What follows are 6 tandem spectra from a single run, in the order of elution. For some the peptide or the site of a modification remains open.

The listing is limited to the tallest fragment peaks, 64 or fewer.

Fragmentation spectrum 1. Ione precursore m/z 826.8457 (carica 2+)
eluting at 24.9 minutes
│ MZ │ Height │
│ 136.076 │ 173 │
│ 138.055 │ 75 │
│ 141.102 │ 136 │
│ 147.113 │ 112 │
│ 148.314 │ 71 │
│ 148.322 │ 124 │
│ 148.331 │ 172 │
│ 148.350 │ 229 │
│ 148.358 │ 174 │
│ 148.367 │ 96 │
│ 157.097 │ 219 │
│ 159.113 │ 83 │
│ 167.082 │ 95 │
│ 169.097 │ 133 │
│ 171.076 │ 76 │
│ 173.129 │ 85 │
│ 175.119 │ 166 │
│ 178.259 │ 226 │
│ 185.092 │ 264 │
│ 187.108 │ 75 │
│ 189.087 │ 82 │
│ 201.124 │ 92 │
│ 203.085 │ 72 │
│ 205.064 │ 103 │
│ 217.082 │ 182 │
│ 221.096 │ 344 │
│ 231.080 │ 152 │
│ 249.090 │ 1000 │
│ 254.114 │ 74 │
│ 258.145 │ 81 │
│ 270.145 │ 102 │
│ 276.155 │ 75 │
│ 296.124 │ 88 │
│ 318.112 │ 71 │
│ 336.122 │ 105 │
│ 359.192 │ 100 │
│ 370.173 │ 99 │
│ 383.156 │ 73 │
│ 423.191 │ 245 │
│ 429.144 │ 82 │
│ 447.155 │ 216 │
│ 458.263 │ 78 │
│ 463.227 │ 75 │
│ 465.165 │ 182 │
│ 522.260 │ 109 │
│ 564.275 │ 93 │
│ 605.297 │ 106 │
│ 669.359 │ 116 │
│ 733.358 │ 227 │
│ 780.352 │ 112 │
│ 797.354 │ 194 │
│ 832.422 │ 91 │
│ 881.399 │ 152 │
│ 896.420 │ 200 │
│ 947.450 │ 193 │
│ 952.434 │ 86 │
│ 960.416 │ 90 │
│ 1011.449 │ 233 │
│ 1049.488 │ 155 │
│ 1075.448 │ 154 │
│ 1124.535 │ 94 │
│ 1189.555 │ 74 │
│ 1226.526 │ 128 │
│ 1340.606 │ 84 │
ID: M(+15.99)TSEIDYGAMVM(+31.99)EK
Match probability: 45%
Other possibilities: M(+15.99)TSEIDYGAM(+31.99)VMEK (45%)
The site of the modification is ambiguous.
Peak annotations for the first candidate: 136.076 = imm Y; 147.113 = y1; 185.092 = b2-CH4SO; 221.096 = a2; 231.080 = b2-H2O; 249.090 = b2; 258.145 = y2-H2O; 276.155 = y2; 318.112 = b3-H2O; 336.122 = b3; 447.155 = b4-H2O; 465.165 = b4; 797.354 = y7; 960.416 = y8; 1075.448 = y9

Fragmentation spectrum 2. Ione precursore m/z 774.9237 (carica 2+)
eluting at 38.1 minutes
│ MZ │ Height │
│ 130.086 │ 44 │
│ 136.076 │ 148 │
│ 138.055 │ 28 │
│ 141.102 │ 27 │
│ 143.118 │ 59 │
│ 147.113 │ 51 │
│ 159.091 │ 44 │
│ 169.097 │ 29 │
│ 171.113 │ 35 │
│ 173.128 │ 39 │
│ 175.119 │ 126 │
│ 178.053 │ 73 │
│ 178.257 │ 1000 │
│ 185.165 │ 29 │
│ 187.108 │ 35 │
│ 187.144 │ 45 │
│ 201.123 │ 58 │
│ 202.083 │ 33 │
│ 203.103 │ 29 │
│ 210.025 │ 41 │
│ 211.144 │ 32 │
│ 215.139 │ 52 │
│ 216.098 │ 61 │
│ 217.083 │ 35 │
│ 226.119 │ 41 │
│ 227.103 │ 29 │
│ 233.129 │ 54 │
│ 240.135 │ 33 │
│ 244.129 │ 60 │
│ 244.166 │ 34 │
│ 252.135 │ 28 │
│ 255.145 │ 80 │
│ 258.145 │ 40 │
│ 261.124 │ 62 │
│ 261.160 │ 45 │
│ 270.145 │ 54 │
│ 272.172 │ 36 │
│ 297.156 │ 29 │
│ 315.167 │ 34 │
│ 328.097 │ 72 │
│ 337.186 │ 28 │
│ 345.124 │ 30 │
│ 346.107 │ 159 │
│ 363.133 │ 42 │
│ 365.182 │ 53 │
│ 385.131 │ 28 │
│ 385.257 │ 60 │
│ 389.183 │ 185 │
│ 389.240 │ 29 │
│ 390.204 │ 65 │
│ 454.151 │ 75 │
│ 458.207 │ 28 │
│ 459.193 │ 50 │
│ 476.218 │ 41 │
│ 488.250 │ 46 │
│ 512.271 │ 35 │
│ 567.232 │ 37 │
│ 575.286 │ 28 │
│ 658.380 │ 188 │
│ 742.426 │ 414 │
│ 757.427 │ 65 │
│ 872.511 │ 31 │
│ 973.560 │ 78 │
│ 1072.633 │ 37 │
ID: QSM(+15.99)LVTTIPATLEK picked at isotope +1
Match probability: 99%
Theoretical neutral mass: 1546.8276 Da
Backbone bonds with an ion: 8 of 13
Stretches of unproven order: Q1-S2, T7-I8, P9-T11, L12-E13
Peak annotations: 130.086 = y1-NH3; 147.113 = y1; 216.098 = b2; 258.145 = y2-H2O; 345.124 = b3-H2O; 346.107 = b3-NH3; 363.133 = b3; 389.240 = y3; 458.207 = b4-H2O; 459.193 = b4-NH3; 476.218 = b4; 575.286 = b5; 658.380 = y6; 742.426 = prec-CH4SO++; 872.511 = y8; 973.560 = y9; 1072.633 = y10

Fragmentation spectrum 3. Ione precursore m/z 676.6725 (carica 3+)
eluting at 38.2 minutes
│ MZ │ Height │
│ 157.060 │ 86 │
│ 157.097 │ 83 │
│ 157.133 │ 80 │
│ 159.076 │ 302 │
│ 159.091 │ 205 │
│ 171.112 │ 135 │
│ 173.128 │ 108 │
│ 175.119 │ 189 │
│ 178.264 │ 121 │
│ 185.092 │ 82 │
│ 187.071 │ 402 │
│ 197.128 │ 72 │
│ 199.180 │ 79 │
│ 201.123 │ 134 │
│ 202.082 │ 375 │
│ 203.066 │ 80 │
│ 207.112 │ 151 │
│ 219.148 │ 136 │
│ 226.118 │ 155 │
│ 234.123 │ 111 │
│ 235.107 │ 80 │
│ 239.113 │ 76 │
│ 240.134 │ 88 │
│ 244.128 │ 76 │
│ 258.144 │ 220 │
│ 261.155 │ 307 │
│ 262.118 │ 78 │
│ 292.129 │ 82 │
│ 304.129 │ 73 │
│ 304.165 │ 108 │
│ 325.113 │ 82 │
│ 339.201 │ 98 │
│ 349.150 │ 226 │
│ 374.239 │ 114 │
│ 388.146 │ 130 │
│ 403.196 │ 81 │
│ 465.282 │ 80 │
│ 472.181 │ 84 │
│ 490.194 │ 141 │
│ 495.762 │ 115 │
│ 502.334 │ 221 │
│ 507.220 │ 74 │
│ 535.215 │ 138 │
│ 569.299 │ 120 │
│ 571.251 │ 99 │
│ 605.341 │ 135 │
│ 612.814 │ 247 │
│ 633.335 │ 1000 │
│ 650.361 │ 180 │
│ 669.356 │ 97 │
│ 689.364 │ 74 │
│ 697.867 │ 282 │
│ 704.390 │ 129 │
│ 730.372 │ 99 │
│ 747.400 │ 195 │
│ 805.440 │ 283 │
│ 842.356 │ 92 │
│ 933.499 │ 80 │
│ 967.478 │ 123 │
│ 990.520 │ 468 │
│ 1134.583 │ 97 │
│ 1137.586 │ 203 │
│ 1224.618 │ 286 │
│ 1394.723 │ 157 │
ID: ADSNFVGLSFGQTSDKINK
Match probability: 99%
Theoretical neutral mass: 2026.9960 Da
Precursor mass error: -0.2 ppm
Backbone bonds with an ion: 14 of 18
Stretches of unproven order: A1-D2, S3-N4, S14-D15, N18-K19
Peak annotations: 157.097 = int. VG; 159.076 = a2; 171.112 = int. GL; 173.128 = int. LS-CO; 187.071 = b2; 201.123 = int. LS; 202.082 = int. SN; 203.066 = int. DS; 207.112 = int. SF-CO; 234.123 = int. NF-CO; 235.107 = int. SF; 240.134 = int. GLS-H2O; 244.128 = y2-NH3; 258.144 = int. GLS; 261.155 = y2; 262.118 = int. NF; 292.129 = int. SFG; 304.165 = int. FVG; 349.150 = int. SNF; 374.239 = y3; 388.146 = b4; 495.762 = y9++; 502.334 = y4; 507.220 = a5; 535.215 = b5; 569.299 = y10++; 612.814 = y11++; 669.356 = y12++; 697.867 = y13++; 704.390 = y6; 747.400 = y14++; 805.440 = y7; 933.499 = y8; 990.520 = y9; 1137.586 = y10; 1224.618 = y11; 1394.723 = y13

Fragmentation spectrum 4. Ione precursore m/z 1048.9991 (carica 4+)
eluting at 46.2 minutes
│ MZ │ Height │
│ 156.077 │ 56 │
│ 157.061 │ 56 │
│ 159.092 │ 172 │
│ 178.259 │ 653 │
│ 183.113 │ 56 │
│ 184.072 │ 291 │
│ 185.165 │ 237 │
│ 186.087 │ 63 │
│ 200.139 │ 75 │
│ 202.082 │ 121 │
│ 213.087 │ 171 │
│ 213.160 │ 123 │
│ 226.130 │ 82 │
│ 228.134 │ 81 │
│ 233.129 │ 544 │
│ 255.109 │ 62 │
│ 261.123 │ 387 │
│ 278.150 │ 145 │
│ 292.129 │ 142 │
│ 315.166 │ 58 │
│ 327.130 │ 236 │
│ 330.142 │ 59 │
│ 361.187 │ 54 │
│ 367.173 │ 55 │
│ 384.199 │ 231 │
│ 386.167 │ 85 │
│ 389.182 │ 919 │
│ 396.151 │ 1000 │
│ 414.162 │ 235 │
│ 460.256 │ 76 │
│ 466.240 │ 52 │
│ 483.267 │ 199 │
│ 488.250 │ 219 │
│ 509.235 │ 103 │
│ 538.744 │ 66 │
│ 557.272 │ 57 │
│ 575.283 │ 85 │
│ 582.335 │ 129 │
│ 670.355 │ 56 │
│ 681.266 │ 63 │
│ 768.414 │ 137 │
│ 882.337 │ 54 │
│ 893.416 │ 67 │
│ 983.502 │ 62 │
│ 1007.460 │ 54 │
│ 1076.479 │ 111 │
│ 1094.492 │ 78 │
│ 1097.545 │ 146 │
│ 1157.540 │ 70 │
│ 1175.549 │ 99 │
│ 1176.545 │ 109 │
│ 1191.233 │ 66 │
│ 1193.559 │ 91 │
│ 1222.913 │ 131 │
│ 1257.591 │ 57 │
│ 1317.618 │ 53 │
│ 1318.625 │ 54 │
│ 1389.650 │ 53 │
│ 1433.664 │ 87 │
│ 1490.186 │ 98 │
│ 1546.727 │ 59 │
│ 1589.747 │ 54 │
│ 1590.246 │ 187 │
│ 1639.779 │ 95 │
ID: unidentified

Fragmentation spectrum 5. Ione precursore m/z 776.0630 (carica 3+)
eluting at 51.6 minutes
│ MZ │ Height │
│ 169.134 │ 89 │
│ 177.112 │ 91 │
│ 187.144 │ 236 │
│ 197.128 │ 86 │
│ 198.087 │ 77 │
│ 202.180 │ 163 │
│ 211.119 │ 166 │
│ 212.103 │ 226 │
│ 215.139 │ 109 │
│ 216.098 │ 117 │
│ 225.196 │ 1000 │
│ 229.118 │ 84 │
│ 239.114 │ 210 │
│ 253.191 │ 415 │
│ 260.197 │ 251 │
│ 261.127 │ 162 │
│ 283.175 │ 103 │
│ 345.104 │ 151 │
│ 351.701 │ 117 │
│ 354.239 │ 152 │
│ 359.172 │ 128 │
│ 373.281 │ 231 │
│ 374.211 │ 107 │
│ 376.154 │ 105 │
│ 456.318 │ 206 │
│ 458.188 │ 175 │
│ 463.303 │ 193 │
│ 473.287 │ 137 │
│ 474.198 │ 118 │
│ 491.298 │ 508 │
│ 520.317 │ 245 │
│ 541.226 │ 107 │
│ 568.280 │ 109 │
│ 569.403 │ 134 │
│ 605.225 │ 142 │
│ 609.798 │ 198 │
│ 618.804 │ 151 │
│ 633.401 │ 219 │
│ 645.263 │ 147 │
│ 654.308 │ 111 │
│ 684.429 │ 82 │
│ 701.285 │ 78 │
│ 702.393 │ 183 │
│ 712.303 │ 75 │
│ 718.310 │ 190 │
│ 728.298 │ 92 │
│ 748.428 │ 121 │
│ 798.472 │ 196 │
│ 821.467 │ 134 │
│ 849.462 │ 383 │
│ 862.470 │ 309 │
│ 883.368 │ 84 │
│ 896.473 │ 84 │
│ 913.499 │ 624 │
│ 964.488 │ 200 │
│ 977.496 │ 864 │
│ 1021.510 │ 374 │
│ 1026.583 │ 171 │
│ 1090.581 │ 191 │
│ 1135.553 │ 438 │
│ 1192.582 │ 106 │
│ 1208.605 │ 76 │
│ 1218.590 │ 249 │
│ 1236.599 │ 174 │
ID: DIIESYGAQLTLGDSALGGAAFR picked at isotope +1
Match probability: 60%
Peak annotations: 229.118 = b2; 609.798 = y13-NH3++; 849.462 = y9; 964.488 = y10; 1021.510 = y11; 1218.590 = y13-NH3

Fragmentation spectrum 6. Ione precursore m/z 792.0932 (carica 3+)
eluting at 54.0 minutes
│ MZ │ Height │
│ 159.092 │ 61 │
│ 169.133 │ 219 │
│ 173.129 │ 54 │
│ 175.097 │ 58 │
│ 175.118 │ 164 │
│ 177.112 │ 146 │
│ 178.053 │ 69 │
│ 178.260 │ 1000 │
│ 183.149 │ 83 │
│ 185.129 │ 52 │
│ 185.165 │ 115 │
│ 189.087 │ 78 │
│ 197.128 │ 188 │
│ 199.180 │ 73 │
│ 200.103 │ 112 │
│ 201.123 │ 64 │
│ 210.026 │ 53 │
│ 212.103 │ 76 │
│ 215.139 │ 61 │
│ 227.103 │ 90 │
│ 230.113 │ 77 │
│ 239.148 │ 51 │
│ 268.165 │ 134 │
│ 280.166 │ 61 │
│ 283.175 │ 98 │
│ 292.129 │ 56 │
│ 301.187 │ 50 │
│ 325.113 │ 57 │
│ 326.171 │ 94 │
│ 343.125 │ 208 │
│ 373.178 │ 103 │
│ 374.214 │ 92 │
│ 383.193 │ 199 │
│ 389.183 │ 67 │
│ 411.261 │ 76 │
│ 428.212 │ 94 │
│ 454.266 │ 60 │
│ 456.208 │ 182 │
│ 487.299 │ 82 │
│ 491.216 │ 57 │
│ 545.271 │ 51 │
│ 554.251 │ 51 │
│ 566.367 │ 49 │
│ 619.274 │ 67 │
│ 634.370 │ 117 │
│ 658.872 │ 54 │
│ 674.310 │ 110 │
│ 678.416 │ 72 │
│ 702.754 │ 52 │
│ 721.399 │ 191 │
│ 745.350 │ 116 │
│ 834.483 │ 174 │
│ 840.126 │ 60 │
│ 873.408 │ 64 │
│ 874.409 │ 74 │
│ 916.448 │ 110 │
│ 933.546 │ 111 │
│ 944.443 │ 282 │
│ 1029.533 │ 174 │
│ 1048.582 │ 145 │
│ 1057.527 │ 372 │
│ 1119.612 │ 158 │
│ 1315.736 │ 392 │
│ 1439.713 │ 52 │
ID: SRTEAEAQALPVADVLSFLQAR picked at isotope +2
Match probability: 99%
Theoretical neutral mass: 2371.2496 Da
Backbone bonds with an ion: 15 of 21
Stretches of unproven order: S1-A5, P11-V12, Q20-A21
Peak annotations: 175.118 = y1; 268.165 = int. PVA; 373.178 = b7++; 374.214 = y3; 383.193 = int. PVAD; 487.299 = y4; 545.271 = b5; 634.370 = y5; 674.310 = b6; 721.399 = y6; 745.350 = b7; 834.483 = y7; 873.408 = b8; 874.409 = b8 M+1; 916.448 = a9; 933.546 = y8; 944.443 = b9; 1029.533 = a10; 1048.582 = y9; 1057.527 = b10; 1119.612 = y10; 1315.736 = y12; 1439.713 = b14

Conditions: Proteins were digested with trypsin. The fragmentation method was HCD, and the measurements were made on Orbitrap Fusion Lumos.